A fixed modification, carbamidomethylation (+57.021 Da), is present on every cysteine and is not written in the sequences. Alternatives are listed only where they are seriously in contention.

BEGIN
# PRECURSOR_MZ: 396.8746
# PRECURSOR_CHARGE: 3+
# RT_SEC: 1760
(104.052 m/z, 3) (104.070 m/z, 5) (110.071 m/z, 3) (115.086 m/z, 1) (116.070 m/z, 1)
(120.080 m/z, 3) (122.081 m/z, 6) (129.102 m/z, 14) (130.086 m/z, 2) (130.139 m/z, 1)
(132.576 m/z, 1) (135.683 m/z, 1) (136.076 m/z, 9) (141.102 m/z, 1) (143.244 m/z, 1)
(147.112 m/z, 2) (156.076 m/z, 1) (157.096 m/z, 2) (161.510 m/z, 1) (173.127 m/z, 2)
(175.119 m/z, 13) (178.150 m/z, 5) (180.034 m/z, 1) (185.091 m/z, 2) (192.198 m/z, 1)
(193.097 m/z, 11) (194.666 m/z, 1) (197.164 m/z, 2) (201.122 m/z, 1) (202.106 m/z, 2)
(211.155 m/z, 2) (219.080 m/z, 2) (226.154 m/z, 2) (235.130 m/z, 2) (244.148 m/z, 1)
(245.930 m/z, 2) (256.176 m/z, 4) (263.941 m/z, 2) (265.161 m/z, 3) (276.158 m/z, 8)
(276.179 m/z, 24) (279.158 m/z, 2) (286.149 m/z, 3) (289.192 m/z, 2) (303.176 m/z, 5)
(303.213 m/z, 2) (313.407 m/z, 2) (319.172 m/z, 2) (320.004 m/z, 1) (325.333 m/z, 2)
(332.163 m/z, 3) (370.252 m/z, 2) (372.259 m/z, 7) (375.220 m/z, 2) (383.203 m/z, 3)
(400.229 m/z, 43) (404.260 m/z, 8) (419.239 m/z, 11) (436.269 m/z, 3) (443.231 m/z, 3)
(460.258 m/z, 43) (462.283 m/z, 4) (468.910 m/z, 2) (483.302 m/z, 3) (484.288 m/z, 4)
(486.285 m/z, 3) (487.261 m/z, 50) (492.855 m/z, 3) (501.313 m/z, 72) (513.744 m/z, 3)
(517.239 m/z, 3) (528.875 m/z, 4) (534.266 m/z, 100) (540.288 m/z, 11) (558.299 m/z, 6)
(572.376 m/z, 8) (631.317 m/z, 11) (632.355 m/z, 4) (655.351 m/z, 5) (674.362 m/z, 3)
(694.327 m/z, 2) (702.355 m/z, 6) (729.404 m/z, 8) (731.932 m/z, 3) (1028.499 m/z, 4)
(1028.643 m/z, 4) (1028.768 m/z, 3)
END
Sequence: RVYDPASPQR, firm
Modified residues: none; Formula: C51H81N17O16; Error: -2.3 ppm; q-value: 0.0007; Species: Homo sapiens
Fragment assignments:
b2-NH3(2+)	120.080
immonium Y	136.076
internal-SP-CO	157.096
y1	175.119
internal-SP	185.091
y4-H2O(2+)	235.130
b2	256.176
y2-NH3	286.149
y2	303.176
y6-H2O(2+)	319.172
y3-NH3	383.203
y3	400.229
b3	419.239
y4	487.261
b4-NH3	517.239
b4	534.266
y5-H2O	540.288
y5	558.299
b5	631.317
y6	655.351
a6	674.362
b6	702.355
Probable co-eluting peptide: KM[Oxidation]ALPMPTKR, charge 3, m/z 396.89; its peaks: y2 303.213, y3 404.260, b4 460.258, y4 501.313, y5 632.355, y6 729.404

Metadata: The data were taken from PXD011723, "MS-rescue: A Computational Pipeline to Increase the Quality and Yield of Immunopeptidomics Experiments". Source organism: Homo sapiens. There was no protease digestion in this experiment. Instrument = Orbitrap Fusion Lumos.